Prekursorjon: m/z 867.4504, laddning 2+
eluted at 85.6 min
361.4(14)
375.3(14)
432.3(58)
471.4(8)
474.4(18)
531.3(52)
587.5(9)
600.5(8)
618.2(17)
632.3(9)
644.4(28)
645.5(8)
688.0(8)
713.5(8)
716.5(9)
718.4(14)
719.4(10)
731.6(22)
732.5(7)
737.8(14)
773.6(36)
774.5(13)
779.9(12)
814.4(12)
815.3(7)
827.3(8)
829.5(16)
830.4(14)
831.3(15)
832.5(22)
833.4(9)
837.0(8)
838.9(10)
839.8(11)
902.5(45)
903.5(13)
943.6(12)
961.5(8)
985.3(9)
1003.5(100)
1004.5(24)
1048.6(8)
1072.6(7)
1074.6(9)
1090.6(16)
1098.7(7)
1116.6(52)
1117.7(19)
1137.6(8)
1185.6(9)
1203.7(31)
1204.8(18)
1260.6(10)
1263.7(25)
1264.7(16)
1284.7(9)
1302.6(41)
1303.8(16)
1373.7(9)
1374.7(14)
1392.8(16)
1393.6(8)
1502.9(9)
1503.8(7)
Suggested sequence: ELVEFLTEEIVAE[Carbamidomethyl]R
How sure: likely
Observed mass: 1732.886 Da
Explained peaks: 361.4 = y2 | 432.3 = y3 | 471.4 = b4 | 531.3 = y4 | 632.3 = y10(2+) | 644.4 = y5 | 645.5 = y5 iso1 | 713.5 = b6-H2O | 731.6 = b6 | 732.5 = b6 iso1 | 773.6 = y6 | 774.5 = y6 iso1 | 814.4 = b7-H2O | 815.3 = b7-H2O iso1 | 832.5 = b7 | 833.4 = b7 iso1 | 902.5 = y7 | 903.5 = y7 iso1 | 961.5 = b8 | 1003.5 = y8 | 1004.5 = y8 iso1 | 1072.6 = b9-H2O | 1090.6 = b9 | 1098.7 = y9-H2O | 1116.6 = y9 | 1117.7 = y9 iso1 | 1185.6 = b10-H2O | 1203.7 = b10 | 1204.8 = b10 iso1 | 1263.7 = y10 | 1264.7 = y10 iso1 | 1284.7 = b11-H2O | 1302.6 = b11 | 1303.8 = b11 iso1 | 1373.7 = b12 | 1392.8 = y11 | 1393.6 = y11 iso1

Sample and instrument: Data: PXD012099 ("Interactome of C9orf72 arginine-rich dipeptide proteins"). The analysed material came from Drosophila melanogaster. Sample details: material: brain (adult neurons); genotype: elavGS-driven polyPR (90-100 repeats) with GSTAP tag; treatment: bait: polyPR; extract: tandem affinity purification (GSTAP). Protein digestion was performed with trypsin. Recorded with CID fragmentation (instrument: LTQ Orbitrap Velos). Fragments were measured at unit resolution, so match them within 0.5 m/z.